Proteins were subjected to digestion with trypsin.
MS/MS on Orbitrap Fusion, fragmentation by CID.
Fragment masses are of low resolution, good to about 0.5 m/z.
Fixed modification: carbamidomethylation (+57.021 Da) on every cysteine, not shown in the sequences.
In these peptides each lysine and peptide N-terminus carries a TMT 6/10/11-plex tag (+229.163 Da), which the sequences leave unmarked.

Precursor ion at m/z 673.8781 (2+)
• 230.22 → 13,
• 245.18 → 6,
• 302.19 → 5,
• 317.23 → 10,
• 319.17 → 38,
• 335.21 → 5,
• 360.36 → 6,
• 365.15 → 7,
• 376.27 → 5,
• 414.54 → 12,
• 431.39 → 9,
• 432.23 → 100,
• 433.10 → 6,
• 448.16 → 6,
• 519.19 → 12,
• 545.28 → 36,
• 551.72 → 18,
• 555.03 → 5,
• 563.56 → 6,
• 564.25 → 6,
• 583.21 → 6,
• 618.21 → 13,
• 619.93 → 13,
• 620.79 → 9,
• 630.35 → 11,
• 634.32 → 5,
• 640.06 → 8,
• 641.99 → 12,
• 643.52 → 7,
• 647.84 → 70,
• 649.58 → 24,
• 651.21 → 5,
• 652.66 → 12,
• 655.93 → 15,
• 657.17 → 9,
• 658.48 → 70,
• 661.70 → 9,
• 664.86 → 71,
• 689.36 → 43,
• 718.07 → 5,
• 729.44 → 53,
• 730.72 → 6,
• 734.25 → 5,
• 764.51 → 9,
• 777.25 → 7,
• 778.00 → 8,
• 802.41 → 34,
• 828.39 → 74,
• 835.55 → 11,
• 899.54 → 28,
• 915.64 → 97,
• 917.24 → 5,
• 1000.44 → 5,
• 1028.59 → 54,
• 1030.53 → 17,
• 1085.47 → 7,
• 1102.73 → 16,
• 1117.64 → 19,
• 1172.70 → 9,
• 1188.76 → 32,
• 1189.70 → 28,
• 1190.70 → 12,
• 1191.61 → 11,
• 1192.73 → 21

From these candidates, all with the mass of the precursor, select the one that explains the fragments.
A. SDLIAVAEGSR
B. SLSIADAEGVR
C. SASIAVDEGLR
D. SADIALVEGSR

SDLIAVAEGSR, labeled A. Tally of matched b and y ions: 18 for A, 5 for B, 3 for C and 8 for D.

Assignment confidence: near certain, 99%
Ion assignments:
- b2, 432.23
- y9, 915.64
- b6, 828.39
- prec-H2O++, 664.86
- b4, 658.48
- b8, 1028.59
- b5, 729.44
- y7, 689.36
- y3, 319.17
- b3, 545.28
- y8, 802.41
- b7, 899.54
- y10, 1030.53
- y6, 618.21
- y5, 519.19
- a4, 630.35
- b1, 317.23
- b10, 1172.70
- b9, 1085.47
- y2-NH3, 245.18
- y4, 448.16
- b2 isotope, 433.10
- y3-NH3, 302.19